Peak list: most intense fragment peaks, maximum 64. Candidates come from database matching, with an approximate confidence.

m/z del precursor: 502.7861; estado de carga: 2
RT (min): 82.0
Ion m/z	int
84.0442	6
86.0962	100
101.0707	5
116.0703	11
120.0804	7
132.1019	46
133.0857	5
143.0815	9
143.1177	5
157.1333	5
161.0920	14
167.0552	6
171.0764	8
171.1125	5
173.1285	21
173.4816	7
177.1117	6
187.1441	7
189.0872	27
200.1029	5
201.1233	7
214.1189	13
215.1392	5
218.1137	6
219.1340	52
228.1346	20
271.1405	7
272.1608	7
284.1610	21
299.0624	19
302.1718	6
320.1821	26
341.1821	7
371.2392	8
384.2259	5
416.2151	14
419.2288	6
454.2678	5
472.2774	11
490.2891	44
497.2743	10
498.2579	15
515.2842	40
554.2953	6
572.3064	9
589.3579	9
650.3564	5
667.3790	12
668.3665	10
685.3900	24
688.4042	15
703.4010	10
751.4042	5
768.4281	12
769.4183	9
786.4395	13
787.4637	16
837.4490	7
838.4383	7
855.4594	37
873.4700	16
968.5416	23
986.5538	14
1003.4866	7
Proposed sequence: STINVGLTSI 99%
Formula: C43H77N11O16 | Theoretical neutral mass: 1003.5550 Da | Precursor error: +2.7 ppm | Protein match: Acidic leucine-rich nuclear phosphoprotein 32 family member A (ANP32A, P39687) | Residues: 48-57 | Species: Homo sapiens | Precursor neutral mass: 1003.558 Da | Residues whose order the peaks leave open: S1-T2
What each peak is: y1 (132.1019), y2 (219.1340), y3 (320.1821), y5 (490.2891), y6 (589.3579), y7 (703.4010), b2 (189.0872), b3 (302.1718), b4 (416.2151), b5 (515.2842), b6 (572.3064), b7 (685.3900), b8 (786.4395), b9 (873.4700), y2-H2O (201.1233), y5-H2O (472.2774), b2-H2O (171.0764), b3-H2O (284.1610), b5-H2O (497.2743), b5-NH3 (498.2579), b6-H2O (554.2953), b7-H2O (667.3790), b7-NH3 (668.3665), b8-H2O (768.4281), b8-NH3 (769.4183), b9-H2O (855.4594), a2 (161.0920), GL-CO internal (143.1177), GL internal (171.1125), TI-CO internal (187.1441), NV internal (214.1189), TI internal (215.1392), IN internal (228.1346), NVG internal (271.1405), GLT internal (272.1608), INVG internal (384.2259), imm L/I (86.0962)

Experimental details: Species sampled: Homo sapiens. The peptides were analyzed without enzymatic digestion. Source instrument: Orbitrap Fusion.